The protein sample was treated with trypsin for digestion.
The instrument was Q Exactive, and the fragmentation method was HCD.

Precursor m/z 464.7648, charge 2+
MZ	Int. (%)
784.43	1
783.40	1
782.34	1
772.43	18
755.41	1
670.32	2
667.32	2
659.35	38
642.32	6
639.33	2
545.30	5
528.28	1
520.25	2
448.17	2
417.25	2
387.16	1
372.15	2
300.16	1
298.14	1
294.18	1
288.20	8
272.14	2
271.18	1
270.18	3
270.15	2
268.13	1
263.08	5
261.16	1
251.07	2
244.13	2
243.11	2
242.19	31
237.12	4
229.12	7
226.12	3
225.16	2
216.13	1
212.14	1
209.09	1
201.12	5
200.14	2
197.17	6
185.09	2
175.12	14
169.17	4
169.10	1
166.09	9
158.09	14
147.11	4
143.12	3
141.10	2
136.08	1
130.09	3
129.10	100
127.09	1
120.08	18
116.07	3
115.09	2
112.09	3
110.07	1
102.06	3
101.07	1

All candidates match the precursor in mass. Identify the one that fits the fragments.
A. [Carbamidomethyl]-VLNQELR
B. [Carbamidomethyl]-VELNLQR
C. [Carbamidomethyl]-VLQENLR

[Carbamidomethyl]-VLNQELR, choice A. How many b and y ions does each candidate match? 7 for A, 2 for B and 5 for C.

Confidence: 0.90
Fragment annotation: y1 (175.12); y2 (288.20); y3 (417.25); y4 (545.30); y5 (659.35); y6 (772.43); b2 (270.18); y1-17 (158.09); y2-17 (271.18); y4-17 (528.28); y5-17 (642.32); y6-17 (755.41); a1 (129.10); a2 (242.19); internal NQ (243.11); internal NQE (372.15); immonium Q (101.07); immonium E (102.06); immonium R-17 (112.09)